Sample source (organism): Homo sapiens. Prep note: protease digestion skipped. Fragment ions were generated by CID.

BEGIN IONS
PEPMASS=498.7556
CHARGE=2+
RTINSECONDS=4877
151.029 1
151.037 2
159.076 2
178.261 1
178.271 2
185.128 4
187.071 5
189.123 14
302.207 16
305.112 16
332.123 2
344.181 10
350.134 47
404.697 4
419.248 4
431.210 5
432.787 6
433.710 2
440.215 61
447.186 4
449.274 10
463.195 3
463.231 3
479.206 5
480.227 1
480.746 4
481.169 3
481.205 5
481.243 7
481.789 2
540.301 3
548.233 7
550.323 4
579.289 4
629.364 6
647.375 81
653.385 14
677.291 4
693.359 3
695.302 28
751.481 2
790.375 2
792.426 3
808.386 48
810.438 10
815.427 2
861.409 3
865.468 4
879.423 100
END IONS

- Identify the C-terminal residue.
  It is valine (V).

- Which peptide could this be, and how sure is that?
  DAYPTFLAV (prob. 99%)

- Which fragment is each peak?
  879.423 = b8, 647.375 = y6, 808.386 = b7, 350.134 = b3, 695.302 = b6, 302.207 = y3, 189.123 = y2, 810.438 = y7, 449.274 = y4, 548.233 = b5, 629.364 = y6-H2O, 187.071 = b2, 550.323 = y5, 677.291 = b6-H2O, 447.186 = b4, 185.128 = internal LA, 792.426 = y7-H2O, 861.409 = b8-H2O, 159.076 = a2, 790.375 = b7-H2O, 332.123 = b3-H2O

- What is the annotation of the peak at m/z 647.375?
  mz=647.375; ion=y6; description=the last 6 residues (PTFLAV), charge 1+